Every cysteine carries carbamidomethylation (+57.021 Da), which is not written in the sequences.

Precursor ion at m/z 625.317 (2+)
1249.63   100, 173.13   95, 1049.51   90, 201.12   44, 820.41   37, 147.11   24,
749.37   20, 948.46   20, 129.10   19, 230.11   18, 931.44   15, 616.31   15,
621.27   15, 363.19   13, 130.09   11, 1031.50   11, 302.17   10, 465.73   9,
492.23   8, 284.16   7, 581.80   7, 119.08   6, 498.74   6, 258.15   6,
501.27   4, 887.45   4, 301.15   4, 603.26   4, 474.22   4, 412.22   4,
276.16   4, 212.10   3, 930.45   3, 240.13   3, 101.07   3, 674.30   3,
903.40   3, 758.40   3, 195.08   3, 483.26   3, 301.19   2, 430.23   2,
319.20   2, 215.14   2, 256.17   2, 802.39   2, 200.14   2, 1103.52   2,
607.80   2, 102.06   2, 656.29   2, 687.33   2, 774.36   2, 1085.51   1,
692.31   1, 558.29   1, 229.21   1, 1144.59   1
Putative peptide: SLTQAKEESEK
Match confidence: 99%
Chemical formula: C51H88N14O22; Theoretical neutral mass: 1248.6198 Da; Intensity explained: 94%; Backbone bonds with an ion: 10 of 10; Taxon: Mus musculus; Neutral mass: 1248.619 Da; Order not fixed by the main ion series: none
Assigned peaks: 1249.63 is parent | 173.13 is a2 | 1049.51 is y9 | 201.12 is b2 | 820.41 is y7 | 147.11 is y1 | 749.37 is y6 | 948.46 is y8 | 129.10 is y1-H2O | 230.11 is internal TQ | 931.44 is y8-NH3 | 616.31 is parent-H2O^2 | 621.27 is y5 | 363.19 is y3 | 130.09 is y1-NH3 | 1031.50 is y9-H2O | 302.17 is b3 | 465.73 is y8-H2O^2 | 492.23 is y4 | 284.16 is b3-H2O | 581.80 is y10^2 | 258.15 is y2-H2O | 501.27 is b5 | 887.45 is b8 | 301.15 is internal TQA | 603.26 is y5-H2O | 474.22 is y4-H2O | 412.22 is b4-H2O | 276.16 is y2 | 212.10 is internal TQ-H2O | 930.45 is y8-H2O | 101.07 is imm Q | 758.40 is b7 | 483.26 is b5-H2O | 430.23 is b4 | 215.14 is internal LT | 802.39 is y7-H2O | 200.14 is internal AK | 1103.52 is b10 | 102.06 is imm E | 1085.51 is b10-H2O | 1144.59 is y10-H2O

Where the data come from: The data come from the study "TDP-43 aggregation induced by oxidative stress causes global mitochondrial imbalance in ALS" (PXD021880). The sample was prepared from Mus musculus. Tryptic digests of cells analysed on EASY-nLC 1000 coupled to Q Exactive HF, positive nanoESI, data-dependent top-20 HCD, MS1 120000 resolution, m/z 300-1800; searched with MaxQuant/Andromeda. Protein cleavage by trypsin. Data acquired on Q Exactive HF. Charge deconvolution was applied to those fragments whose charge was readable.